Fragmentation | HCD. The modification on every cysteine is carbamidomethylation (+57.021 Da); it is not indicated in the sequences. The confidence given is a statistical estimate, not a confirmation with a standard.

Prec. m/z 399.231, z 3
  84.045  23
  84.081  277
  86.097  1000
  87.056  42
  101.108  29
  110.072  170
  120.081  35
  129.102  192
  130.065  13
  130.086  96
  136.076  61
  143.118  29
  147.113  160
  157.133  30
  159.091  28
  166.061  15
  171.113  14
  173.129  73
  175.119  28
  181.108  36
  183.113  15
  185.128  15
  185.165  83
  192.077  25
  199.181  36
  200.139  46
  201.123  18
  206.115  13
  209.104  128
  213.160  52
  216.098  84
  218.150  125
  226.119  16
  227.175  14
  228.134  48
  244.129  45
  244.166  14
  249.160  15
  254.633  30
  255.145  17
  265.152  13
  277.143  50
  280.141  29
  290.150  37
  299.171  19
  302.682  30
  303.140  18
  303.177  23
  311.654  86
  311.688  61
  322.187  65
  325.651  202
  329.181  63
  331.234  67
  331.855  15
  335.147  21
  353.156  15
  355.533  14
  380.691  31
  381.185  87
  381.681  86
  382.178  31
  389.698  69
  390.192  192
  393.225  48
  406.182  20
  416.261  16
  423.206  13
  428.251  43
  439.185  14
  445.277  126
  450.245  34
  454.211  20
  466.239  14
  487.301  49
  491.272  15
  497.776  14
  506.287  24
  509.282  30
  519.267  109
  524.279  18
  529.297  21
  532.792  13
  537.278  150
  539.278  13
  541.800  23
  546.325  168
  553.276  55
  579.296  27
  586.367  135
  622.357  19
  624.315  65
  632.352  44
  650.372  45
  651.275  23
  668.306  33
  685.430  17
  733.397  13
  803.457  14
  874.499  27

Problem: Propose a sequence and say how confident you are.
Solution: IAHAGSLTNLAK
Posterior probability: 99%

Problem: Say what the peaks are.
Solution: 84.081 (K-NH3 immonium), 86.097 (L/I immonium), 87.056 (N immonium), 101.108 (K immonium), 110.072 (H immonium), 129.102 (y1-H2O), 130.086 (y1-NH3), 147.113 (y1), 157.133 (a2), 181.108 (internal AH-CO), 185.128 (b2), 200.139 (y2-H2O), 201.123 (y2-NH3), 209.104 (internal AH), 216.098 (internal TN), 218.150 (y2), 228.134 (internal NL), 265.152 (y5-NH3++), 280.141 (internal AHA), 299.171 (internal NLA), 322.187 (b3), 329.181 (internal LTN), 331.234 (y3), 353.156 (internal HAGS), 393.225 (b4), 428.251 (y4-NH3), 445.277 (y4), 450.245 (b5), 506.287 (y10++), 509.282 (a6), 519.267 (b6-H2O), 529.297 (y5-NH3), 532.792 (y11-H2O++), 537.278 (b6), 541.800 (y11++), 546.325 (y5), 632.352 (b7-H2O), 733.397 (b8-H2O), 803.457 (y8), 874.499 (y9)

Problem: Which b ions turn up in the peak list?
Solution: b2, b3, b4, b5 and b6.